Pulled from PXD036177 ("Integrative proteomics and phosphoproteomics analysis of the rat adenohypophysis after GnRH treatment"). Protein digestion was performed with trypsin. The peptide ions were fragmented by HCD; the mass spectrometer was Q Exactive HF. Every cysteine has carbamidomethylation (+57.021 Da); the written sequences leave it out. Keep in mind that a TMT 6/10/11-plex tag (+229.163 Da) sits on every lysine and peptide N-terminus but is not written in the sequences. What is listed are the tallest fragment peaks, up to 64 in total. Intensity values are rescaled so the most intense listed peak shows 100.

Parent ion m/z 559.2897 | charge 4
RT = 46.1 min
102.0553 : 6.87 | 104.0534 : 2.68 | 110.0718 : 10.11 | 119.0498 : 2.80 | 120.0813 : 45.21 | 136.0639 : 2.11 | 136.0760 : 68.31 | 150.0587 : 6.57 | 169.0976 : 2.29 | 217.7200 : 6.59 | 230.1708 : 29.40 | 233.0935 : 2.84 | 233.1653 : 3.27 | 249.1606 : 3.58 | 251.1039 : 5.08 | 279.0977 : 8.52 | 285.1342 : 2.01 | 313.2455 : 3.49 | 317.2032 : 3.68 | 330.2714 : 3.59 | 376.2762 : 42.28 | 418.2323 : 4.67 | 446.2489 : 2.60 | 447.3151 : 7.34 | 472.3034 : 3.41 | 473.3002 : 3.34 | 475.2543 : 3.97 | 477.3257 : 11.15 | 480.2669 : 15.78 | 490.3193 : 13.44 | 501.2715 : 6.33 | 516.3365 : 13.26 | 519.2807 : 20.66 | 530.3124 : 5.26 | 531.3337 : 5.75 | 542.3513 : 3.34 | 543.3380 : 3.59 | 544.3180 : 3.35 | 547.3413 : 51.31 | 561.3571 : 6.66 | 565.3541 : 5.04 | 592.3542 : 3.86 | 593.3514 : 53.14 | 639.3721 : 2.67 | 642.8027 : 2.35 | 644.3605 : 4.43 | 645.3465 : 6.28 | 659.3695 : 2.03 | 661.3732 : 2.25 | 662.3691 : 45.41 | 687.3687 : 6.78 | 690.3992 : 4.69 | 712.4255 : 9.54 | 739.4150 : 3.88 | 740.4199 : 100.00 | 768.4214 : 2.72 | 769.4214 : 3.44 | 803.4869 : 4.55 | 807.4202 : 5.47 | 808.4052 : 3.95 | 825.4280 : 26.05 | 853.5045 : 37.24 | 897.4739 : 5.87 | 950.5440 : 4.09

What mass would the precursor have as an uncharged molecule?
Mass (neutral) 2233.130 Da, computed as (m/z − 1.00728) × 4.

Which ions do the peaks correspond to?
{"F immonium": 120.0813, "y1": 376.2762, "intact tag": 230.1708, "b3": 519.2807, "H immonium": 110.0718, "y2": 447.3151, "E immonium": 102.0553, "b5": 687.3687, "y3": 561.3571, "b3-H2O": 501.2715, "y4": 690.3992, "b2": 418.2323, "y5": 803.4869, "y6": 950.5440, "y7^2": 544.3180, "M immonium": 104.0534, "b10^2": 642.8027}

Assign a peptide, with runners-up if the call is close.
GMTPAEAEMHFLENAK
Probability correct: 0.99
Could also be: nothing close

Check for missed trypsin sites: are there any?
Zero.

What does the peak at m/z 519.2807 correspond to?
m/z 519.2807, ion b3, the first 3 residues (GMT), charge 1+.

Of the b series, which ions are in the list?
b2, b3, b5 and b10.

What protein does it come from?
Erythrocyte membrane protein band 4.1-like 3 (Epb41l3, A6KF70), residues 279 to 294; it is shared, with other genes numbering 2.